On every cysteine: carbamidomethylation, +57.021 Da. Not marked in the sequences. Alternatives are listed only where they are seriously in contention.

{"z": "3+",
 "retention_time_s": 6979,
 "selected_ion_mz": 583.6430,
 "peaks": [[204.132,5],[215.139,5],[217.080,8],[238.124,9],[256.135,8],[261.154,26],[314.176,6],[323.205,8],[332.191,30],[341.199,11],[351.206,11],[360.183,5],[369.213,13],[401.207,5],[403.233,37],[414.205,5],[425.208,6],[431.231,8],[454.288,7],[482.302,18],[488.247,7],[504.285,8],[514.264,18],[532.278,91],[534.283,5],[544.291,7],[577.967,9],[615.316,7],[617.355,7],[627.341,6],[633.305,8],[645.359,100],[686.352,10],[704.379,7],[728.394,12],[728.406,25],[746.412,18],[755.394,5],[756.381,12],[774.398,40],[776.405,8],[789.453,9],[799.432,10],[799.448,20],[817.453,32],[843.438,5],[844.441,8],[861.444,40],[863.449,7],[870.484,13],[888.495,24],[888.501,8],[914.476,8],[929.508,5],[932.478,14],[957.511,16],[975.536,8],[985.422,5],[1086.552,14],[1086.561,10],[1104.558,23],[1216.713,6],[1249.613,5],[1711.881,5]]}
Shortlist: {"LPGTIYTAASEIEAAGGK": 0.99}
Modifications: none | Molecular formula: C77H125N19O27 | Theoretical neutral mass: 1747.8992 Da | Explained intensity: 72% | From protein: Hydroxysteroid dehydrogenase-like protein 2 (hsdl2, Q6PAY8) | Taxon: Xenopus laevis
Annotation: {"204.132": "y2", "215.139": "int. TI", "261.154": "y3", "314.176": "y7-H2O²⁺", "332.191": "y4", "351.206": "b4-H2O", "369.213": "b4", "401.207": "int. ASEI", "403.233": "y5", "482.302": "b5", "514.264": "y6-H2O", "532.278": "y6", "577.967": "prec-NH3³⁺", "627.341": "b6-H2O", "645.359": "b6", "728.394": "b7-H2O", "746.412": "b7", "756.381": "y8-H2O", "774.398": "y8", "789.453": "a8", "799.432": "b8-H2O", "817.453": "b8", "861.444": "y9", "870.484": "b9-H2O", "888.495": "b9", "914.476": "y10-H2O", "932.478": "y10", "957.511": "b10-H2O", "1086.552": "b11-H2O", "1104.558": "b11", "1249.613": "y13-H2O"}

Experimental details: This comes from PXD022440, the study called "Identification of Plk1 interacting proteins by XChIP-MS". Sample from Xenopus laevis. Sample conditions: material: chromatin immunoprecipitate from sperm nuclei replicated in egg extract; extract: formaldehyde cross-linked chromatin immunoprecipitation, in-gel tryptic digest. The protease used was trypsin. MS used: TripleTOF 4600.